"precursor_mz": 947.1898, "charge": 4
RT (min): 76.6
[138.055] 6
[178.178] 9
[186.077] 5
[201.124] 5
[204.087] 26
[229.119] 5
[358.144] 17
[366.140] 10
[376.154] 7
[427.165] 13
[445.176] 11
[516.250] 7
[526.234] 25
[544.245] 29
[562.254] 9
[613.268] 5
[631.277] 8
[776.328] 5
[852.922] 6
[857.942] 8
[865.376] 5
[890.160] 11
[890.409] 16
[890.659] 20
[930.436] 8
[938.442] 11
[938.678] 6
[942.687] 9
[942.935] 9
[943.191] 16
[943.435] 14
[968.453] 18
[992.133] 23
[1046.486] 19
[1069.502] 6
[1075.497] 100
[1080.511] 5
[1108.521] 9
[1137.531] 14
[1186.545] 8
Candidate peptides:
  EVM(ox)SVSYASTN(deam)LEWLHGC(cam)PPPYHTFEEPTYVK	0.50
  EVM(ox)SVSYASTNLEWLHGC(cam)PPPYHTFEEPTYVK at M+1	0.30
The extra dalton could be deamidation or an isotope peak.
Precursor neutral mass: 3784.730 Da
Fragment assignments for the first candidate:
[138.055] 6 "unknown"
[178.178] 9 "unknown"
[186.077] 5 "unknown"
[201.124] 5 "a2"
[204.087] 26 "unknown"
[229.119] 5 "b2"
[358.144] 17 "b3-H2O"
[366.140] 10 "unknown"
[376.154] 7 "b3"
[427.165] 13 "unknown"
[445.176] 11 "b4-H2O"
[516.250] 7 "unknown"
[526.234] 25 "unknown"
[544.245] 29 "b5-H2O"
[562.254] 9 "b5"
[613.268] 5 "unknown"
[631.277] 8 "b6-H2O"
[776.328] 5 "unknown"
[852.922] 6 "y14(2+)"
[857.942] 8 "unknown"
[865.376] 5 "b8-H2O"
[890.160] 11 "y30(4+)"
[890.409] 16 "y30(4+)+i"
[890.659] 20 "y30(4+)+2i"
[930.436] 8 "unknown"
[938.442] 11 "unknown"
[938.678] 6 "unknown"
[942.687] 9 "precursor-H2O(4+)"
[942.935] 9 "precursor-NH3(4+)"
[943.191] 16 "precursor-NH3(4+)+i"
[943.435] 14 "precursor-NH3(4+)+2i"
[968.453] 18 "y24(3+)"
[992.133] 23 "y25(3+)"
[1046.486] 19 "y26(3+)"
[1069.502] 6 "unknown"
[1075.497] 100 "y27(3+)"
[1080.511] 5 "unknown"
[1108.521] 9 "y28(3+)"
[1137.531] 14 "y29(3+)"
[1186.545] 8 "y30(3+)"

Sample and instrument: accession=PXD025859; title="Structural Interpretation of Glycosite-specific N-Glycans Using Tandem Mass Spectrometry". Recorded for this sample: organism: Mus musculus; material: brain; treatment: sialidase. enzyme=trypsin. Fragmentation by HCD; spectra measured on Orbitrap Fusion Lumos.